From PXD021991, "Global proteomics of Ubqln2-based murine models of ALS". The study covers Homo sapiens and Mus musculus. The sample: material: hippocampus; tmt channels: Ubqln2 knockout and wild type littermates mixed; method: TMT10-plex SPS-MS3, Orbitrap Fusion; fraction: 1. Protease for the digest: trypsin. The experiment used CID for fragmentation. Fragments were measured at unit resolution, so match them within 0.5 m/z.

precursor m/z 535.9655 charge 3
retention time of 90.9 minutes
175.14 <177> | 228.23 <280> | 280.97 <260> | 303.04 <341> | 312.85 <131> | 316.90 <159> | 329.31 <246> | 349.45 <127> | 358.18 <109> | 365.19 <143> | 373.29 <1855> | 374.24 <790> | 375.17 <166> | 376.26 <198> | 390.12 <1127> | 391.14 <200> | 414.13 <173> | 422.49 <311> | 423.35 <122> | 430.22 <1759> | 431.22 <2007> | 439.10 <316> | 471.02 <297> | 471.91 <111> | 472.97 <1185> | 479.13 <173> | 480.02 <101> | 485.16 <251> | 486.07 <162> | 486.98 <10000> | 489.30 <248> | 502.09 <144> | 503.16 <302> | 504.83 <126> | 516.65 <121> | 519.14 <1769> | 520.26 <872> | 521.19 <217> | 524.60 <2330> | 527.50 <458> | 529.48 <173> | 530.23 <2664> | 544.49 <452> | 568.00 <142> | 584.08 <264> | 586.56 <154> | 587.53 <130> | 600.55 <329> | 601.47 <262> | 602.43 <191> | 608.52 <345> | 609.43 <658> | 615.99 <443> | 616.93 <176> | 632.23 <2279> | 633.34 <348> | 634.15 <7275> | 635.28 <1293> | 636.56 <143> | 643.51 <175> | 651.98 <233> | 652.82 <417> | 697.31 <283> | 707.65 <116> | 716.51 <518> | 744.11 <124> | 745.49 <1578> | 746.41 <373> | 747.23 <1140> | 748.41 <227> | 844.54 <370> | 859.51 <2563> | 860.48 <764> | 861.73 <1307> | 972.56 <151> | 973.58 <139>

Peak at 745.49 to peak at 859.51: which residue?
Observed difference: 114.02. Matching residue: asparagine (N). Residue mass: 114.04.

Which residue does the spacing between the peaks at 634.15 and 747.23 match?
With a residue mass of 113.08, leucine or isoleucine (L/I) matches the gap of 113.08.

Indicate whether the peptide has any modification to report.
Yes, the following: a TMT 6/10/11-plex tag on the N-terminus.

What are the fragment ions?
303.04 → y2
390.12 → y3
519.14 → y4
634.15 → y5
747.23 → y6
431.22 → y7^2+
329.31 → b1
485.16 → b3
632.23 → b4
745.49 → b5
859.51 → b6
430.22 → b6^2+
486.98 → b7^2+
716.51 → b11^2+
373.29 → b5^2+ or y3-17
530.23 → precursor-18^3+
391.14 → y3 isotope
633.34 → b4 isotope
635.28 → y5 isotope
746.41 → b5 isotope
748.41 → y6 isotope
860.48 → b6 isotope

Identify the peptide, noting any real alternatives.
[TMT6plex]-VVGFLNIDESQR, probability 0.99

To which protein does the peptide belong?
Rho GTPase-activating protein 1 (ARHGAP1, Q07960, Homo sapiens), residues 338 to 349 (other genes whose proteins hold it: 1).

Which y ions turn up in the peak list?
y2, y3, y4, y5, y6 and y7.

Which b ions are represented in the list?
b1, b3, b4, b5, b6, b7 and b11.